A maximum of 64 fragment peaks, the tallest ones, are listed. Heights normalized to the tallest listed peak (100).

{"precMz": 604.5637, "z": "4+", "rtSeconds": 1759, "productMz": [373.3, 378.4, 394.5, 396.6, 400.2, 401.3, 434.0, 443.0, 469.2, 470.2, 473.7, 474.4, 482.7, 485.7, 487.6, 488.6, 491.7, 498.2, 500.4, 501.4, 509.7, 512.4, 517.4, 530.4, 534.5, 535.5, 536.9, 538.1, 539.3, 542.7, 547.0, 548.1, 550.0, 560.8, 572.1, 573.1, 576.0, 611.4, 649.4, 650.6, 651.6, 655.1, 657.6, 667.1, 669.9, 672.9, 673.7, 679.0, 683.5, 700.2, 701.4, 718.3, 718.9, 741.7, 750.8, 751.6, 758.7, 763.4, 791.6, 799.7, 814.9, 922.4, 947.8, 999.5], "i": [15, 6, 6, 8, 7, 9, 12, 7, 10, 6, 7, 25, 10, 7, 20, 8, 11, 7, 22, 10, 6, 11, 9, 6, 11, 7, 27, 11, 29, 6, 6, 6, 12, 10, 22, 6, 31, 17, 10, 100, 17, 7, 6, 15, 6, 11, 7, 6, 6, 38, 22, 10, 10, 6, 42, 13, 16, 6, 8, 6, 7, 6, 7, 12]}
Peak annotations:
- 373.3: y3
- 487.6: y9²⁺
- 536.9: y10²⁺
- 396.6: y11³⁺
- 650.6: y12²⁺
- 700.2: y13²⁺
- 750.8: y14²⁺
- 400.2: b3
- 999.5: b9-H2O or y19-H2O²⁺
First choice: DFHATESQTVLNVSKGEAKPTR [firm]
Mods: none; Theoretical neutral mass: 2414.2190 Da; Bond coverage: 8 of 21; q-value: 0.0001; Taxon: Homo sapiens; Order not shown by the fragments: D1-H3, A4-Q8, S14-K19, P20-R22

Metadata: This sample is of Homo sapiens origin. Sample details: material: cancer cells. The digest was prepared with trypsin. Instrument: LTQ Orbitrap Velos, CID. The fragment scans are low resolution (about ±0.5 m/z).